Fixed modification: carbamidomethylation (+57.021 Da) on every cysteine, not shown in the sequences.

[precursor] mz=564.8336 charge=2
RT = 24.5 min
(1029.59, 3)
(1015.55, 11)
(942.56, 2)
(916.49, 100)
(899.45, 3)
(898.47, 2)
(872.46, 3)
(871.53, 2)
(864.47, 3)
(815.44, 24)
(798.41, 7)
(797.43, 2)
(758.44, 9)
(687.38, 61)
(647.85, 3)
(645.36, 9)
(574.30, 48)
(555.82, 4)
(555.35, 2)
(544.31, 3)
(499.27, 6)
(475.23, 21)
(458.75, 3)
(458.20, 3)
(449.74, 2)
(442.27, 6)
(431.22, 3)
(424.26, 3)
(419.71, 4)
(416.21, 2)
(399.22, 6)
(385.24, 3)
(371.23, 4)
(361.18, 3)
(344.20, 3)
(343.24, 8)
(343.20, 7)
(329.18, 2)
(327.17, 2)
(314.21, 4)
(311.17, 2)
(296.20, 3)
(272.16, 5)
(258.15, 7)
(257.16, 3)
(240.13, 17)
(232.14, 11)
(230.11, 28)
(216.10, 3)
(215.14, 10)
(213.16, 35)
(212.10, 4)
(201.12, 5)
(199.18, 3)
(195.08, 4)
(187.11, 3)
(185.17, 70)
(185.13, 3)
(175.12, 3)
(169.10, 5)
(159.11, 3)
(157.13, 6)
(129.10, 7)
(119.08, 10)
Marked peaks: b3-H2O (240.13); y2 (215.14); y7 (758.44); y6 (645.36); y3 (343.24); b3 (258.15); b2-H2O (169.10); b4 (371.23); a2 (159.11); b2 (187.11); y10 (1029.59); y8 (871.53); y9 (942.56)
Proposed peptides: {"VSAILSSQKPV": "probable"}
Elemental formula: C50H89N13O16
Calculated monoisotopic mass: 1127.6550 Da
Precursor error: -2.1 ppm
Bonds covered: 7 of 10
From protein: Large ribosomal subunit protein eL28 (rpl28, A0A286YBP4)
Location: 128-138
Protein's organism: Danio rerio
Precursor neutral mass: 1127.653 Da
Peptide ends: one end was not made by the enzyme
Order not shown by the fragments: S6-Q8, P10-V11

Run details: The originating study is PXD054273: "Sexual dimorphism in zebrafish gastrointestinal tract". The sample was sourced from Danio rerio. Label-free proteomics of the zebrafish gastrointestinal tract to identify proteins underlying sexual dimorphism in digestion, absorption and drug metabolism. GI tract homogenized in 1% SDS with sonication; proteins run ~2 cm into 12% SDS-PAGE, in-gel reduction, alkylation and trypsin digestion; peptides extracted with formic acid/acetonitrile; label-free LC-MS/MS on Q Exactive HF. Cleavage enzyme: trypsin. Fragmentation was carried out by HCD, with Q Exactive HF as the instrument.